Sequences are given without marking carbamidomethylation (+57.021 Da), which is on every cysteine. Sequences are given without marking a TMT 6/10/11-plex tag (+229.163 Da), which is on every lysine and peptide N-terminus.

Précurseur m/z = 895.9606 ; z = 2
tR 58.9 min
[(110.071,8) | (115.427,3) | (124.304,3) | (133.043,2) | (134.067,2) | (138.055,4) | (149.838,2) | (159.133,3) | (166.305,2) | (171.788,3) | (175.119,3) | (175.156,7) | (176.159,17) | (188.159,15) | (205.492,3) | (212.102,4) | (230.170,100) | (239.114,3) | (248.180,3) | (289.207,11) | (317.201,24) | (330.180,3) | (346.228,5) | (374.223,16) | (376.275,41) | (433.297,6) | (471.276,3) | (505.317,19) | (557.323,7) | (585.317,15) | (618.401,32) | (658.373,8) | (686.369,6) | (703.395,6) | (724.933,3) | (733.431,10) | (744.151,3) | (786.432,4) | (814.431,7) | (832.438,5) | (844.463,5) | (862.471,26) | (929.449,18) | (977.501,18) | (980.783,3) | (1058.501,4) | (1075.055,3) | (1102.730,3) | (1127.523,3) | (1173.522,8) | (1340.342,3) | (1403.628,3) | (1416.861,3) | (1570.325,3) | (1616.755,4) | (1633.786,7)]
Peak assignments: 376.275 [y1 +K], 505.317 [y2 +E], 618.401 [y3 +I], 733.431 [y4 +D], 862.471 [y5 +E], 977.501 [y6 +N(+0.98)], 317.201 [b1 +S], 374.223 [b2 +G], 471.276 [b3 +P], 585.317 [b4 +N], 686.369 [b5 +T], 814.431 [b6 +Q], 929.449 [b7 +N(+0.98)], 1058.501 [b8 +E], 1173.522 [b9 +D], 844.463 [y5-H2O], 289.207 [a1], 346.228 [a2], 557.323 [a4], 658.373 [a5], 786.432 [a6], 212.102 [internal PN], 230.170 [tag ion]
Ranking:
1. SGPNTQN(+0.98)EDIEK (confidence 99%)
Error: -1.9 ppm
Explained intensity: 73%
Bond coverage: 11 of 11

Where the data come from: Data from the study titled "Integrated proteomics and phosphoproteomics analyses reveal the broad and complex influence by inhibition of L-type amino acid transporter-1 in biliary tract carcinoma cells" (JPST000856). The sample is from Homo sapiens. Experimental condition: strain: KKU-213; material: biliary tract cancer cells; extract: whole proteome. Cleaved with trypsin. Acquisition was done on Q Exactive.